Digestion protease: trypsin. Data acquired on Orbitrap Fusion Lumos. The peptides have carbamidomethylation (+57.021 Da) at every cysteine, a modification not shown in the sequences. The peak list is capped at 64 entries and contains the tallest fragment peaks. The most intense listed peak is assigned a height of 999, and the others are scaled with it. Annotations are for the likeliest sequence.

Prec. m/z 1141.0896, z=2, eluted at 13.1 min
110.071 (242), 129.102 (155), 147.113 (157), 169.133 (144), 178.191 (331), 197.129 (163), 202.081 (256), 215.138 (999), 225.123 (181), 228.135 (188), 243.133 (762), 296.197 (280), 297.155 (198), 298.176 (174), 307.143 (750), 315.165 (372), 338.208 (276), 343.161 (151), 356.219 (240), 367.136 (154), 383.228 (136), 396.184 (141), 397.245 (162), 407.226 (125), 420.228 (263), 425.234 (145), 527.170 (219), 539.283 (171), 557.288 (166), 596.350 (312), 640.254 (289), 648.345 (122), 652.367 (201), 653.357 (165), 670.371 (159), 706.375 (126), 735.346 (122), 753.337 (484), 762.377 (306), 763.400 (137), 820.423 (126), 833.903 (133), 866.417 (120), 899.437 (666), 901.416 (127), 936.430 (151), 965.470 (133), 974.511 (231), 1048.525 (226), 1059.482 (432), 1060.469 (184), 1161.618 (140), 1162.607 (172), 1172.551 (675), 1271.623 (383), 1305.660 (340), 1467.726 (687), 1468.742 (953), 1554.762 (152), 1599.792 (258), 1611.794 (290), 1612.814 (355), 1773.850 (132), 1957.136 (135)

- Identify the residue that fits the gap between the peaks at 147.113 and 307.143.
  The separation is 160.030, consistent with cysteine (C) with carbamidomethylation at residue mass 160.031.

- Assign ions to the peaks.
  147.113  y1 +K
307.143  y2 +C
420.228  y3 +L
648.345  y5 +DL
762.377  y6 +N
899.437  y7 +H
1059.482  y8 +C
1172.551  y9 +L
1271.623  y10 +V
1467.726  y12 +PV
1554.762  y13 +S
1611.794  y14 +G
243.133  b2 +EI
356.219  b3 +L
557.288  b5 +SN
670.371  b6 +L
129.102  y1-H2O
225.123  b2-H2O
338.208  b3-H2O
425.234  b4-H2O
539.283  b5-H2O
652.367  b6-H2O
653.357  b6-NH3
866.417  b16-NH3++
215.138  a2
169.133  PV-CO internal
197.129  PV internal
202.081  SN internal
228.135  NL internal
296.197  PVV internal
297.155  LSN-H2O internal
315.165  LSN internal
343.161  NDL internal
367.136  HND internal
383.228  SPVV internal
110.071  imm H
1468.742  y12 isotope

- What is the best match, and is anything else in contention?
  1) EILSNLGSPVVLCHNDLLCK 0.99